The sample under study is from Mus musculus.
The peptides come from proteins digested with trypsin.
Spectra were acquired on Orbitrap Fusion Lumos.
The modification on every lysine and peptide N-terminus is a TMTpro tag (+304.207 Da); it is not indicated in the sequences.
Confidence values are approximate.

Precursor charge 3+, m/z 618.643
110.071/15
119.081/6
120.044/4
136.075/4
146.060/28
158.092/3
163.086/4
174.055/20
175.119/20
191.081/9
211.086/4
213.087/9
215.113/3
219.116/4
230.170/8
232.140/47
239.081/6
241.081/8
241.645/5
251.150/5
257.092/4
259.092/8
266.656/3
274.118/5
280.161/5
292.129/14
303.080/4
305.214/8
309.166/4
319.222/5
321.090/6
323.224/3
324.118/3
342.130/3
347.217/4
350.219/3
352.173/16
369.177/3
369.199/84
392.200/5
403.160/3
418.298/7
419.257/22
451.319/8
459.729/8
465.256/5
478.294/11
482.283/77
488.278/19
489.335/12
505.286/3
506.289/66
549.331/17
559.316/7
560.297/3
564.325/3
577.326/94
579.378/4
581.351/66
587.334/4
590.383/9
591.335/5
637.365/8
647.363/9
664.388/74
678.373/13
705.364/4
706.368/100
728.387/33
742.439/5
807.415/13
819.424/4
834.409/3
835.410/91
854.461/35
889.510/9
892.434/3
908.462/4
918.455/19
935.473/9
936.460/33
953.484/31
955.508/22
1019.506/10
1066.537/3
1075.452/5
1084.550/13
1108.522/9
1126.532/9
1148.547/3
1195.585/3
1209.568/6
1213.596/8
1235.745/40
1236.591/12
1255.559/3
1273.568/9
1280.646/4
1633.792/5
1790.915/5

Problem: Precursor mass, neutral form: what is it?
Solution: Evaluating 3 × (m/z − 1.00728) gives 1852.907 Da.

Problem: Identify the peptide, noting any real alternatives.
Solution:
#1 NSAEETW[Trp->Kynurenin]M[Oxidation]VIHGR [90%]

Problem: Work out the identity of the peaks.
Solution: 706.368 b4 | 577.326 b3 | 835.410 b5 | 369.199 y3 | 482.283 y4 | 664.388 y6-CH4SO | 506.289 b2 | 581.351 y5 | 232.140 y2 | 854.461 y7-CH4SO | 728.387 y6 | 936.460 b6 | 955.508 y8-CH4SO | 419.257 b1 | 175.119 y1 | 488.278 b2-H2O | 918.455 y7 | 549.331 a3 | 352.173 y3-NH3 | 110.071 imm H | 292.129 TW[Trp->Kynurenin] internal | 678.373 a4 | 807.415 a5 | 1084.550 y9-CH4SO | 478.294 a2 | 1019.506 y8 | 1273.568 b8 | 1108.522 b7-H2O | 1126.532 b7 | 305.214 whole tag | 259.092 EE internal | 241.081 EE-H2O internal | 459.729 y7++ | 1213.596 y10-CH4SO | 559.316 b3-H2O | 1209.568 b8-CH4SO | 274.118 TW[Trp->Kynurenin]-H2O internal | 251.150 IH internal | 241.645 y4++ | 465.256 y4-NH3 | 908.462 a6 | 564.325 y5-NH3 | 560.297 b3-NH3 | 1255.559 b8-H2O | 350.219 VIH internal | 215.113 y2-NH3 | 1148.547 y9 | 158.092 y1-NH3

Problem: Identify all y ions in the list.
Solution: y1, y2, y3, y4, y5, y6, y7, y8 and y9.

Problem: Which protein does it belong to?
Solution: Cytochrome b5 type B (Cyb5b, Q9CQX2), residues 32 to 44.

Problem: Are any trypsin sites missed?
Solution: Missed cleavages: none.